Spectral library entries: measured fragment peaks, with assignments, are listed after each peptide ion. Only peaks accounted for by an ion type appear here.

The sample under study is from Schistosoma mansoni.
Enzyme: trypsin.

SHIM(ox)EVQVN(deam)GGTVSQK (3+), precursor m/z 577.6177
129.10 100 y1-H2O+
130.09 41 y1-NH3+
147.11 59 y1+
225.10 22 b2+
258.14 18 y2-NH3+
275.17 30 y2+
338.18 36 b3+
362.20 35 y3+
485.22 27 b4+
614.26 55 b5+
676.36 27 y7+
791.39 62 y8+
890.46 19 y9+
Confidence: very high